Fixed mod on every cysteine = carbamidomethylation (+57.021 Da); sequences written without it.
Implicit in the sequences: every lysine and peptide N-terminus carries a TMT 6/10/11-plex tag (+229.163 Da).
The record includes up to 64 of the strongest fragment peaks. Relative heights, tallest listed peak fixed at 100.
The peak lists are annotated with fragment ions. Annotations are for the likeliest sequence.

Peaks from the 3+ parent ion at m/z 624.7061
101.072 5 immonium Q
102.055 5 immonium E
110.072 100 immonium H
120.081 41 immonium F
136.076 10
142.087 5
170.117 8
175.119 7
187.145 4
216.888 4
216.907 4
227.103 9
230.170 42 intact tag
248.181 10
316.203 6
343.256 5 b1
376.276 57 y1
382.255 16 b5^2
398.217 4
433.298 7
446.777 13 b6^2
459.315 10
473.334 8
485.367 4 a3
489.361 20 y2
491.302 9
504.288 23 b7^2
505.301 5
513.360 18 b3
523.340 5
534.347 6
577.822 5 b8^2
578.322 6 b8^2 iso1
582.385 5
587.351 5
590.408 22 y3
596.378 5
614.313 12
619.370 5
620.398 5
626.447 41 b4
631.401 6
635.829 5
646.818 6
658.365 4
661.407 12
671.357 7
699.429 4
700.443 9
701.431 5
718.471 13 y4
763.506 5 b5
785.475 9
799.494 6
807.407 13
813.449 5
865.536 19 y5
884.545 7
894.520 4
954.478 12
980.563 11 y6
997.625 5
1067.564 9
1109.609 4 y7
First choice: IGILHEN[+0.9840]FQTLK
Posterior probability: 0.99
Elemental formula: C81[13C]8H144N18[15N]2O23 | Precursor error: +2.3 ppm | Explained intensity: 62% | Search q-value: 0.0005 | Protein: Cytoplasmic dynein 1 light intermediate chain 1 (Dync1li1, Q9QXU8) | Protein positions: 333-344 | Observed mass: 1871.096 Da

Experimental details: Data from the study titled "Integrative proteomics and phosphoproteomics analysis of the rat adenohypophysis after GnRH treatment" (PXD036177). The sample was obtained from Rattus norvegicus. Experimental condition: material: adenohypophysis; multiplexed conditions: negative control and GnRH (gonadorelin) treated. Protease for the digest: trypsin. MS instrument: Q Exactive HF | fragmentation: HCD.